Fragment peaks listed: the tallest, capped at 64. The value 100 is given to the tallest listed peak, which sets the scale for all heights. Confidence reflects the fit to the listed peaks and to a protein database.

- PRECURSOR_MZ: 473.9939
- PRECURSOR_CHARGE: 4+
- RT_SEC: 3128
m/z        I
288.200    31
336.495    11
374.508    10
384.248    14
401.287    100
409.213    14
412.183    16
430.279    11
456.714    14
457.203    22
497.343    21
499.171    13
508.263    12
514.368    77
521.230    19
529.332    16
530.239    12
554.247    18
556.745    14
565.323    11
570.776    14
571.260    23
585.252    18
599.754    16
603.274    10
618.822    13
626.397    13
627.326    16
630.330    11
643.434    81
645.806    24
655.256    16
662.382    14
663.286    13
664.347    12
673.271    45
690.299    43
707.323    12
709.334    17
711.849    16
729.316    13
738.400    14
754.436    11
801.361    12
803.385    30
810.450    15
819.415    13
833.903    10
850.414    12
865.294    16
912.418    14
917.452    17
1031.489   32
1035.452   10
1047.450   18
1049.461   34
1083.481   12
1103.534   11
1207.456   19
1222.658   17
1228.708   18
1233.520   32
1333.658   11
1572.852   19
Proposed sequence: [Gln->pyro-Glu]-QAHHTDKFSSQELILR - highly likely, 90%
Formula: C83H129N25O26
Monoisotopic mass: 1891.9541 Da
Explained intensity: 36%
Source protein: Protein-glutamine gamma-glutamyltransferase E (TGM3, Q08188)
Location: 18-33
Taxon: Homo sapiens
Order not fixed by the main ion series: Q1-H4, T5-D6, F8-S9, S10-E12, L15-R16
What each peak is:
y2 288.200
y3 401.287
b4 457.203
y4-17 497.343
y4 514.368
y5-17 626.397
b6-18 655.256
b6 673.271
b12^2 690.299
y6-17 754.436
b7 801.361
b14^2 803.385
b9 1035.452
b11-17 1233.520

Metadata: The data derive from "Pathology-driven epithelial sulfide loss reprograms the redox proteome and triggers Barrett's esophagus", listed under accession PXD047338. Sampled organism(s): Homo sapiens. Sample details: material: esophageal biopsy. The enzyme used for digestion was trypsin. Data were collected on timsTOF Pro 2.